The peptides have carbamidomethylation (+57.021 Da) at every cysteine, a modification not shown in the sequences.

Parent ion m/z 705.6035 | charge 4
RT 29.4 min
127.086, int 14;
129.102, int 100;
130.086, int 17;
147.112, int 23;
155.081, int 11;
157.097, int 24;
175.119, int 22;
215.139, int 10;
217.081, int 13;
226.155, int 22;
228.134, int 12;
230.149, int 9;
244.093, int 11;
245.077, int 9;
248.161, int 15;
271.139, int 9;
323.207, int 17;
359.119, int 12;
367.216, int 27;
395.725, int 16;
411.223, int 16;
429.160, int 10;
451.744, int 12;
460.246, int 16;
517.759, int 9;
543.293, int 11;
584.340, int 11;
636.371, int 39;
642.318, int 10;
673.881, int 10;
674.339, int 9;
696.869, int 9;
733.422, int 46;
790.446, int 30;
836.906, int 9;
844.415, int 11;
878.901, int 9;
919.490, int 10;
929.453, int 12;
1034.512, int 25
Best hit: [Carbamyl]-LNEDKPKETKSEETLDEGPPKYTK - fairly high
Calculated monoisotopic mass: 2818.3872 Da | Matched intensity: 81% | Bond coverage: 11 of 23 | Observed mass: 2818.385 Da | Order not fixed by the main ion series: E3-T14, P20-K21
Ion assignments:
* 127.09 = internal GP-CO
* 129.10 = a1
* 130.09 = y1-NH3
* 147.11 = y1
* 155.08 = internal GP
* 157.10 = b1
* 215.14 = internal TL
* 217.08 = internal SE
* 226.16 = internal KP
* 230.15 = y2-H2O
* 244.09 = internal NE
* 245.08 = internal ED
* 248.16 = y2
* 271.14 = b2
* 323.21 = internal PPK
* 359.12 = internal NED
* 367.22 = y6^2
* 395.73 = y7^2
* 411.22 = y3
* 460.25 = y8^2
* 517.76 = y9^2
* 584.34 = internal PKETK
* 636.37 = y5
* 733.42 = y6
* 790.45 = y7
* 836.91 = b14^2
* 919.49 = y8
* 1034.51 = y9

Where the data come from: Sample source (organism): Homo sapiens. Conditions of this sample: clinical group: histologically normal; time: fetal; material: ovary; extract: basic reversed-phase peptide fractionation; method: basic reversed-phase fractionation, LTQ Orbitrap Elite; fraction: 11. Digest: trypsin. Note that fragmentation was by HCD.